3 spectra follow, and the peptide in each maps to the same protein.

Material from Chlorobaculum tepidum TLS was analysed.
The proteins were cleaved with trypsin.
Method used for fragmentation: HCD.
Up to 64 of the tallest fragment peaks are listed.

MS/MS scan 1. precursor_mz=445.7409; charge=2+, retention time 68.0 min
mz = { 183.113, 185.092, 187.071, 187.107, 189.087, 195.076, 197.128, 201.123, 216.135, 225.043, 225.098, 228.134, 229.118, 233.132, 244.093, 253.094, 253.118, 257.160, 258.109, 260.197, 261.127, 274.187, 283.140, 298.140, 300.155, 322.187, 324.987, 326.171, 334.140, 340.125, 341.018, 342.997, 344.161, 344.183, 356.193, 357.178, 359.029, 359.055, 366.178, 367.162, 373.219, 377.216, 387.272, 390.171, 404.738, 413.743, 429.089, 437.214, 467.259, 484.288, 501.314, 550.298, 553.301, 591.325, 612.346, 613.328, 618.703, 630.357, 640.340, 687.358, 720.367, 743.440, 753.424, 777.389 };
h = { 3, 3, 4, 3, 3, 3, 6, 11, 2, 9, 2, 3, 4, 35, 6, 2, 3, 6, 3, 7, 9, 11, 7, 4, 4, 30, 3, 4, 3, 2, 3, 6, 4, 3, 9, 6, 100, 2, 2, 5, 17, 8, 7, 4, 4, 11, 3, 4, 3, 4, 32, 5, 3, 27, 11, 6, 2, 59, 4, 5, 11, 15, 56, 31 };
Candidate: M(+15.99)LENIVR - high
Peaks accounted for: 197.128 b2-CH4SO | 233.132 a2 | 257.160 y2-NH3 | 261.127 b2 | 274.187 y2 | 326.171 b3-CH4SO | 357.178 internal LEN | 387.272 y3 | 390.171 b3 | 413.743 p-CH4SO²⁺ | 484.288 y4-NH3 | 501.314 y4 | 553.301 b5-CH4SO | 612.346 y5-H2O | 613.328 y5-NH3 | 630.357 y5 | 743.440 y6

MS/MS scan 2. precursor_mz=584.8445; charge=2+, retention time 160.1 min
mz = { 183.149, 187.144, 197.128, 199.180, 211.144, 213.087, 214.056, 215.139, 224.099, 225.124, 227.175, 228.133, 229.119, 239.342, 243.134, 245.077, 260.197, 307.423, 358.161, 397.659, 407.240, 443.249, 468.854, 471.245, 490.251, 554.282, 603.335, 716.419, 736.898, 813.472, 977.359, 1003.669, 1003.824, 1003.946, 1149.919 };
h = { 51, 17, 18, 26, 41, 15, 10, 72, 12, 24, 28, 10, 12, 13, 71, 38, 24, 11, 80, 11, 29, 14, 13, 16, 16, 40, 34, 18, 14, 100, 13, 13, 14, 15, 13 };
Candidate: ELLPLIDDLK - high
Peaks accounted for: 183.149 internal LP-CO | 199.180 internal LL-CO | 211.144 internal LP | 215.139 a2 | 225.124 b2-H2O | 227.175 internal LL | 229.119 internal ID | 243.134 b2 | 260.197 y2 | 407.240 y7²⁺ | 490.251 y4 | 554.282 internal PLIDD | 603.335 y5 | 716.419 y6 | 813.472 y7

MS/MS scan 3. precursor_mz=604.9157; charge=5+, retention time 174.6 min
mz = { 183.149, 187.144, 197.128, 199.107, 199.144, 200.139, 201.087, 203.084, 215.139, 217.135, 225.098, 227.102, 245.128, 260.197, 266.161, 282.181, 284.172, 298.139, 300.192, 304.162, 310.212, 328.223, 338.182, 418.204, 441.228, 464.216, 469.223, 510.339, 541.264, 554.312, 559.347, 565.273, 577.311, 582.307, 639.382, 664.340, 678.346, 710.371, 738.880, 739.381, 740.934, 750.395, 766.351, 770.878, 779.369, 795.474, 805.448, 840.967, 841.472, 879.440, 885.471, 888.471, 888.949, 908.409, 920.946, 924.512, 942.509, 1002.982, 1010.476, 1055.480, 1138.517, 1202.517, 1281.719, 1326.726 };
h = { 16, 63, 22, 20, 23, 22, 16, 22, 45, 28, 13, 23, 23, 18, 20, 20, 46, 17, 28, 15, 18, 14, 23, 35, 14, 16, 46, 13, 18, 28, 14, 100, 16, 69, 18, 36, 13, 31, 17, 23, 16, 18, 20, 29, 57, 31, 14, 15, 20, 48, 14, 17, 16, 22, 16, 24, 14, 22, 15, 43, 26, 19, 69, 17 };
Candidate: LMSHIPAEMQAMAEAKPFIEGVELIHK - high
Peaks accounted for: 217.135 a2 | 245.128 b2 | 266.161 y2-H2O | 282.181 internal IPA | 284.172 y2 | 298.139 internal PAE | 338.182 internal SHI | 441.228 a4 | 469.223 b4 | 510.339 y4 | 554.312 a5 | 582.307 b5 | 639.382 y5 | 740.934 y13²⁺ | 750.395 b7 | 795.474 y7 | 805.448 y14²⁺ | 840.967 y15²⁺ | 841.472 y15²⁺ isotope | 879.440 b8 | 924.512 y8 | 1010.476 b9 | 1281.719 y11

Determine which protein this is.
Protein GrpE (grpE, Q8KCD7).

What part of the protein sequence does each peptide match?
MLENIVR (84-90), ELLPLIDDLK (91-100), LMSHIPAEMQAMAEAKPFIEGVELIHK (102-128).

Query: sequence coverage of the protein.
Of the 194 residues in the protein, the peptides cover 44, or 23%.